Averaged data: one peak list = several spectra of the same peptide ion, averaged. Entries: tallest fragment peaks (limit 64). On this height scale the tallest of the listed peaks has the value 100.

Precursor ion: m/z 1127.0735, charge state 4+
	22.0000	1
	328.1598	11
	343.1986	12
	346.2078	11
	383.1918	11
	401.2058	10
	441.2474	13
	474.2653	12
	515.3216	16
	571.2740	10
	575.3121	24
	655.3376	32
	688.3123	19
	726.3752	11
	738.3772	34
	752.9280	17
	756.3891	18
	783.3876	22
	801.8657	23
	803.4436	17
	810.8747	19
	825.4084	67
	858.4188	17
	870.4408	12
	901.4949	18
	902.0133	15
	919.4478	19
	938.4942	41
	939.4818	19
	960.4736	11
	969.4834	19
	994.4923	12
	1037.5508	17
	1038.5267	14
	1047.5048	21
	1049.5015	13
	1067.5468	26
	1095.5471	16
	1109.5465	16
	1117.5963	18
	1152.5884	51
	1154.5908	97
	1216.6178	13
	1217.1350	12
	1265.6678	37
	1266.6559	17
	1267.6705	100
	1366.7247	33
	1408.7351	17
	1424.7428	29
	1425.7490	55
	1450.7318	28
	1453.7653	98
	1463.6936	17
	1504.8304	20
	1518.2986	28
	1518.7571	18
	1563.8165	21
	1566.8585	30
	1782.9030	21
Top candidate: AAGIQDVTYQTDQQTLILNTATAYFN[Deamidated]VLNAIDVLSYTQAQK
Reliability: weak, 55%
Lower-ranked matches: AAGIQDVTYQTDQQTLILN[Deamidated]TATAYFNVLNAIDVLSYTQAQK - very weak, 30%; anything else - very weak, 15%
These differ only in where the modification sits.
Species: Escherichia coli
Explained peaks, taking the likeliest candidate: 328.1598 (internal QAQ), 343.1986 (internal QTL), 346.2078 (y3), 441.2474 (b5), 474.2653 (y4), 575.3121 (y5), 655.3376 (b7), 738.3772 (y6), 756.3891 (b8), 825.4084 (y7), 919.4478 (b9), 938.4942 (y8), 939.4818 (y8 iso1), 1037.5508 (y9), 1047.5048 (b10), 1152.5884 (y10), 1216.6178 (y22 2+), 1217.1350 (y22 2+ iso1), 1265.6678 (y11), 1266.6559 (y11 iso1), 1450.7318 (y13), 1563.8165 (y14)

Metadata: Source organism: Escherichia coli. The spectra were recorded with HCD fragmentation.